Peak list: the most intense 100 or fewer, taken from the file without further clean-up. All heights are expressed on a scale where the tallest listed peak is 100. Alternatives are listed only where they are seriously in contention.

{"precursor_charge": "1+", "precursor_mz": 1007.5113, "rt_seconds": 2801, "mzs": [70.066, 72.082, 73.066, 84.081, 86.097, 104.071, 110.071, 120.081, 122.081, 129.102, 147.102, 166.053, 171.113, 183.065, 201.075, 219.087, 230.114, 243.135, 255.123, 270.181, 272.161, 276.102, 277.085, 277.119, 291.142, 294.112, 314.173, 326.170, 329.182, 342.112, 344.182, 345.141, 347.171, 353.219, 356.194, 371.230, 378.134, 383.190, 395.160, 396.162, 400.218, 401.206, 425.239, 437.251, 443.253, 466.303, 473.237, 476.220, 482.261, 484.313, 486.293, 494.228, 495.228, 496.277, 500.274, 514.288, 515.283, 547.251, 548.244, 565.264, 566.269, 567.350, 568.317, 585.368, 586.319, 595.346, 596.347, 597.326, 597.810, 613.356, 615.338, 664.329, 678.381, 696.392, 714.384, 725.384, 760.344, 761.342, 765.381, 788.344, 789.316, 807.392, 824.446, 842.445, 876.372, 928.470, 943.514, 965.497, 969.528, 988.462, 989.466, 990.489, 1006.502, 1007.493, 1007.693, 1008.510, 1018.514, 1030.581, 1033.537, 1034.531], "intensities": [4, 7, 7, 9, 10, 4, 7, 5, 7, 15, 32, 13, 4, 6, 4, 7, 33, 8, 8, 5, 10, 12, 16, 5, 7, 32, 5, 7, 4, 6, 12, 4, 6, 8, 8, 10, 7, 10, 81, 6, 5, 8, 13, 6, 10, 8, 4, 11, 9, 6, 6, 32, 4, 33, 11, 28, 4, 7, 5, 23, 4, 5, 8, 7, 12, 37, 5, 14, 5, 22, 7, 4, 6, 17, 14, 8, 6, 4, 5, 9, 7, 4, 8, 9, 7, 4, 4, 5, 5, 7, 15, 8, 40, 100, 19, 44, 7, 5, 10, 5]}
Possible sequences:
1. LETVAVTQM[Oxidation], 99%
Chemical formula: C42H74N10O16S | Mass error: +3.5 ppm | Matched intensity: 46% | From protein: Actin-like protein 8 (ACTL8, Q9H568) | Location: 201-209
Marked peaks: y1 (166.05), y2 (294.11), y3 (395.16), y4 (494.23), y5 (565.26), y6 (664.33), y7 (765.38), b2 (243.14), b3 (344.18), b4 (443.25), b5 (514.29), b6 (613.36), y2-CH4SO (230.11), y2-H2O (276.10), y4-H2O (476.22), y5-H2O (547.25), y5-NH3 (548.24), b4-H2O (425.24), b5-H2O (496.28), b6-H2O (595.35), b7-H2O (696.39), b8-H2O (824.45), a5 (486.29), prec-CH4SO (943.51), prec-NH3 (990.49), internal VA (171.11), internal VAV (270.18), internal TVA (272.16), internal VTQ (329.18), internal TVAV (371.23), internal AVTQ (400.22), internal ETVA (401.21), imm(V) (72.08), imm(L/I) (86.10), y3+i (396.16), y4+i (495.23), y5+i (566.27), b6-H2O+i (596.35)

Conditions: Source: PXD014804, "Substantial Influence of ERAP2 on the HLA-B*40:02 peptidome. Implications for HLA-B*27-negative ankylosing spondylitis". organism=Homo sapiens. The sample: strain: HMy2.C1R transfected with HLA-B*40:02; material: B lymphoblastoid cells; extract: HLA class I-bound peptides (W6/32 immunoaffinity, acid elution). Protease: none. Mass spectrometer: Q Exactive. Fragmentation method: HCD.